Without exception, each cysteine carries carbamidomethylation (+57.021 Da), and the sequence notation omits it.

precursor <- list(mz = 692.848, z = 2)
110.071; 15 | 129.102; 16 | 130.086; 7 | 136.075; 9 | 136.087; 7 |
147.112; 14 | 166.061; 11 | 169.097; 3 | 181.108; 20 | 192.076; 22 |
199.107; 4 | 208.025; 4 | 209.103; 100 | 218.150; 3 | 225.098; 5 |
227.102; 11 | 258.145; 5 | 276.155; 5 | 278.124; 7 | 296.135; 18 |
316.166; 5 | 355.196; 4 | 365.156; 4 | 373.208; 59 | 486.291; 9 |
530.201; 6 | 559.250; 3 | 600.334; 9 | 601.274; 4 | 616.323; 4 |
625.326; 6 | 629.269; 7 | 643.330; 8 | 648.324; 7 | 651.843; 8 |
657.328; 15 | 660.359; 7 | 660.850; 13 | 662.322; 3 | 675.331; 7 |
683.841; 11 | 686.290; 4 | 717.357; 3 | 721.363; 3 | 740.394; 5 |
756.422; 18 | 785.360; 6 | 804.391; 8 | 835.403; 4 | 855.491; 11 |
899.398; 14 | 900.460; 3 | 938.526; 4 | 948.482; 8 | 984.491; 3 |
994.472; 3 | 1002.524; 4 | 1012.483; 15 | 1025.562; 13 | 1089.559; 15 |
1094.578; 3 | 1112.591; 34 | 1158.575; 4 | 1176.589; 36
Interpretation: AHSSM(+15.99)VGVNLPQ(+0.98)K
Match confidence: almost certain, 99%
Competing matches: none
Modified residues: oxidation on M5 and deamidation on Q12
Chemical formula: C58H97N17O20S
Explained intensity: 82%
Backbone bonds with an ion: 12 of 12
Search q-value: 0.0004
Protein: Phosphoglycerate kinase 1 (PGK1, P00558)
Protein's organism: Homo sapiens
Peak annotations: imm H = 110.071, y1-H2O = 129.102, y1-NH3 = 130.086, y1 = 147.112, a2 = 181.108, int PQ(+0.98)-CO = 199.107, b2 = 209.103, int HS = 225.098, int PQ(+0.98) = 227.102, y2-H2O = 258.145, y2 = 276.155, b3-H2O = 278.124, b3 = 296.135, y3-H2O = 355.196, b4-H2O = 365.156, y3 = 373.208, y4 = 486.291, b5 = 530.201, y5 = 600.334, a6 = 601.274, y12-CH4SO^2 = 625.326, b6 = 629.269, y12-H2O^2 = 648.324, y12^2 = 657.328, p-CH4SO^2 = 660.850, p-H2O^2 = 683.841, b7 = 686.290, b8-CH4SO = 721.363, y7 = 756.422, b8 = 785.360, b9-CH4SO = 835.403, y8 = 855.491, b9 = 899.398, y9-CH4SO = 938.526, b10-CH4SO = 948.482, a10 = 984.491, b10-H2O = 994.472, y9 = 1002.524, b10 = 1012.483, y10-CH4SO = 1025.562, y10 = 1089.559, y11-CH4SO = 1112.591, y11-H2O = 1158.575, y11 = 1176.589

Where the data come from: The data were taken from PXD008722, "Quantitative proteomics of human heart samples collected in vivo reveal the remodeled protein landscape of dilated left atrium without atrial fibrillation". Organism of origin: Homo sapiens. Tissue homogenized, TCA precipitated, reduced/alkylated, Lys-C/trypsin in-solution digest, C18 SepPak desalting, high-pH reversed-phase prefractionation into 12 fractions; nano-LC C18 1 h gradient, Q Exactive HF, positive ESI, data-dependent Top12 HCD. Sample details: material: right atrium biopsy; clinical group: mitral valve regurgitation; fraction: 9. Proteins were digested with trypsin. Fragmentation used: HCD.